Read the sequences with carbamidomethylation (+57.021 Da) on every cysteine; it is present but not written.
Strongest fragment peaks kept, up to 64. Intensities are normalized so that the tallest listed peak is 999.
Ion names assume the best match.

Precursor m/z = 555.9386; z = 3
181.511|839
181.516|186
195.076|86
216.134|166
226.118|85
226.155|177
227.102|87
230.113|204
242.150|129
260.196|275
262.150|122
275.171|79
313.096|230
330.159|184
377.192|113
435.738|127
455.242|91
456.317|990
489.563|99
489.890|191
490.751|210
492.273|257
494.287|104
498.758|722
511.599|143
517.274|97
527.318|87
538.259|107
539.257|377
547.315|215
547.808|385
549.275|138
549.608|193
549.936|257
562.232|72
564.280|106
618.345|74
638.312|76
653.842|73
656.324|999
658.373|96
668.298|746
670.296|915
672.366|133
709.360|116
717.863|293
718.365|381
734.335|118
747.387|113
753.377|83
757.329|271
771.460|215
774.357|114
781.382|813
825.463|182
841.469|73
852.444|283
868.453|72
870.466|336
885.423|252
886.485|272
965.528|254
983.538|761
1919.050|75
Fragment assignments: {"y2": 262.15, "y4": 539.26, "y5": 668.30, "y6": 781.38, "y7++": 455.24, "y8++": 498.76, "b2": 330.16, "b5": 670.30, "b6": 757.33, "b7": 885.42, "b9++": 564.28, "b8-H2O++": 490.75, "precursor-H2O+++": 549.94}
Sequence: (ac)-MRPQDSKLENYSR
Confidence: firm, 99%
PTMs: acetylation on the N-terminus
Formula: C69H112N22O24S
Monoisotopic mass: 1664.7941 Da
Precursor error: -0.0 ppm
Share of listed intensity explained: 31%
Bonds covered: 7 of 12
Protein match: DNA/RNA-binding protein Alba-like domain-containing protein (CHLRE_09g409500v5, A0A2K3DFH7)
Neutral mass: 1664.794 Da
Stretches of unproven order: M1-R2, P3-D5, N10-Y11, S12-R13

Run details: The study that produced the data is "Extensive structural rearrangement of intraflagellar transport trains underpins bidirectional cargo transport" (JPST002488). The origin of the sample is Chlamydomonas reinhardtii. Sample conditions: strain: CC-4422 (dhc1b-3, mt+); genotype: dhc1b-3 temperature-sensitive dynein-2 heavy chain mutant; material: cilia; treatment: 34 °C for 10 hours, in situ DSSO cross-linking; medium: Tris-acetate-phosphate (TAP); extract: DSSO cross-linked peptides, size exclusion chromatography fraction; fraction: SEC B12. Protein cleavage by trypsin. The spectra were recorded on Orbitrap Eclipse.